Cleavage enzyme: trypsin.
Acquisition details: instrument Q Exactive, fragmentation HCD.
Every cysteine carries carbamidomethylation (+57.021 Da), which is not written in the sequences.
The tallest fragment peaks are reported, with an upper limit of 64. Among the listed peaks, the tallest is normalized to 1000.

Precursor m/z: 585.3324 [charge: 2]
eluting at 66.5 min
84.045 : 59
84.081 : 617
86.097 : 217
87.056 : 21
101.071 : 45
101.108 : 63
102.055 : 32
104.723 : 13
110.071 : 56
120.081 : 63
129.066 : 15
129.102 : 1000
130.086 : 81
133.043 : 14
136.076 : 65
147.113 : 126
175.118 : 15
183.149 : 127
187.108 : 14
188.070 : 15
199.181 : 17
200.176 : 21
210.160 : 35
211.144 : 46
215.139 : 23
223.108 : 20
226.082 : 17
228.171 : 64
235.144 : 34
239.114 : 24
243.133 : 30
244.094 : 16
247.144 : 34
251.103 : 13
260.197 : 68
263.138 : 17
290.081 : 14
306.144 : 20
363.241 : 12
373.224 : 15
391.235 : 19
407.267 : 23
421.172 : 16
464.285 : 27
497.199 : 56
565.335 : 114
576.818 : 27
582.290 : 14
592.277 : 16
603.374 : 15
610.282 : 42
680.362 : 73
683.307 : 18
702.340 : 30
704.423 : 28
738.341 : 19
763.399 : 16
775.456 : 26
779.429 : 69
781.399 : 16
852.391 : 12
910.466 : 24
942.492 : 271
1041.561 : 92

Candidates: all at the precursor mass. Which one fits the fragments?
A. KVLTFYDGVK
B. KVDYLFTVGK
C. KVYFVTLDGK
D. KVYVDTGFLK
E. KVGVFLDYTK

The answer is D.

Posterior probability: 0.99
Peak identities:
y1: 147.113
y2: 260.197
y3: 407.267
y4: 464.285
y5: 565.335
y6: 680.362
y7: 779.429
y8: 942.492
y9: 1041.561
b2: 228.171
b3: 391.235
b7: 763.399
b8: 910.466
y1-H2O: 129.102
y1-NH3: 130.086
b2-H2O: 210.160
b2-NH3: 211.144
b3-H2O: 373.224
a1: 101.108
a2: 200.176
a3: 363.241
precursor-NH3^2: 576.818
internal-TGF: 306.144
internal-DTGF: 421.172
K-NH3 immonium: 84.081
L/I immonium: 86.097
F immonium: 120.081
Y immonium: 136.076